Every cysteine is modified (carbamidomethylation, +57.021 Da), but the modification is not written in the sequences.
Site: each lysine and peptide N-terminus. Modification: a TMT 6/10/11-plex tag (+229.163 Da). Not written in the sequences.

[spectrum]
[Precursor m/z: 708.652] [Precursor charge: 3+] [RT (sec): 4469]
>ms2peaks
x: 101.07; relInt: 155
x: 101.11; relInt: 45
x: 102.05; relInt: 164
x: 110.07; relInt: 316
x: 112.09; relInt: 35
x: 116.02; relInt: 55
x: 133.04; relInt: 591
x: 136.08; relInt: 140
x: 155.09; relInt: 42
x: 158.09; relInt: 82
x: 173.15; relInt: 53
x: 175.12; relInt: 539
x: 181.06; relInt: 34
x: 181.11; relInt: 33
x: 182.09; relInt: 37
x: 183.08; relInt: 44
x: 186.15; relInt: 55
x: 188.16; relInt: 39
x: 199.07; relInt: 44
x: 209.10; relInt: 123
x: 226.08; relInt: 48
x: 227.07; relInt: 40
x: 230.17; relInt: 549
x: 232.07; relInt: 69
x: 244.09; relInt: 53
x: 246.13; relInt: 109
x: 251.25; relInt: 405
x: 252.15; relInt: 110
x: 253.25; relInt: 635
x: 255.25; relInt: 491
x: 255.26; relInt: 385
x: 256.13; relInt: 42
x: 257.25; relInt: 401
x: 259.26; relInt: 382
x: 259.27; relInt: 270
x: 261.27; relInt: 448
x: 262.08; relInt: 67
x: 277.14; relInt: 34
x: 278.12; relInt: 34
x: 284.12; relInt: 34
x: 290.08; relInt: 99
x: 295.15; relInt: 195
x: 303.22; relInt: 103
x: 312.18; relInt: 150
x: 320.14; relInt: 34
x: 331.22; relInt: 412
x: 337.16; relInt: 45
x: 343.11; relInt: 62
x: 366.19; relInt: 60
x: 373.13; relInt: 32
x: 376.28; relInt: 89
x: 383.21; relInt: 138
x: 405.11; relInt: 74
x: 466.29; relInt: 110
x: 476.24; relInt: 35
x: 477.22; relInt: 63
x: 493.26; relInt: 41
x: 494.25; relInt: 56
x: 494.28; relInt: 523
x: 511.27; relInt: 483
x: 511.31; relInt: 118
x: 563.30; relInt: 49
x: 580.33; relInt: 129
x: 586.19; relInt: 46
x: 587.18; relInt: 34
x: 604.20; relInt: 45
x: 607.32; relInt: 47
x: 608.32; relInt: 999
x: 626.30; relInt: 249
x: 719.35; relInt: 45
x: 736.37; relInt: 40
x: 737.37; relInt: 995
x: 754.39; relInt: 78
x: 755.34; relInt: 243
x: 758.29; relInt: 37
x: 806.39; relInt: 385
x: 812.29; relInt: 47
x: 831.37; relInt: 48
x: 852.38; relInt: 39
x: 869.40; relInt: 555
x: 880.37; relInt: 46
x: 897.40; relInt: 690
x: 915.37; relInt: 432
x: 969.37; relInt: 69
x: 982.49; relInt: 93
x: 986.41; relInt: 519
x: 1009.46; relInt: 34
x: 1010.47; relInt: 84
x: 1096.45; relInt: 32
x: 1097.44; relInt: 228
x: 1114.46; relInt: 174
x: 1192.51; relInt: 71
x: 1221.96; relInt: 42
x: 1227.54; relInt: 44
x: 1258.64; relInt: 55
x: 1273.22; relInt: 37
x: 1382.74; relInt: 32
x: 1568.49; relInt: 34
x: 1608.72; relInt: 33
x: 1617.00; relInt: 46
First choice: TYNECLQACEDQAHR (confidence 99%)
Elemental formula: C83[13C]4H135N26[15N]O31S2
Monoisotopic mass: 2122.9363 Da
Bond coverage: 14 of 14
Species: Mytilus galloprovincialis
Measured neutral mass: 2122.934 Da
What each peak is:
mz,ion
101.07,imm Q
102.05,imm E
110.07,imm H
112.09,imm R-NH3
133.04,imm C(cam)
136.08,imm Y
158.09,y1-NH3
175.12,y1
181.11,int AH-CO
209.10,int AH
226.08,int NE-H2O
230.17,cleaved tag
232.07,int AC
244.09,int NE
262.08,int EC-CO
290.08,int EC
295.15,y2-NH3
303.22,a1
312.18,y2
331.22,b1
337.16,int QAH
366.19,y3-NH3
373.13,int EDQ
383.21,y3
405.11,int CED
466.29,a2
493.26,y4-H2O
494.25,y4-NH3
494.28,b2
511.27,y4
580.33,a3
608.32,b3
626.30,y5
719.35,b4-H2O
737.37,b4
755.34,y6
869.40,a5
880.37,b5-NH3
897.40,b5
915.37,y7
982.49,a6
986.41,y8
1010.47,b6
1096.45,y9-H2O
1097.44,y9-NH3
1114.46,y9
1227.54,y10

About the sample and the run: Species of origin: Mytilus galloprovincialis. Recorded for this sample: material: oocytes; multiplexed conditions: seawater control, DMSO 1.5 M, ethylene glycol 1.5 M, each cryoprotectant with flash freezing or monitored slow freezing; fraction: 1. Digestion enzyme: trypsin. Analysis was carried out on LTQ Orbitrap Elite.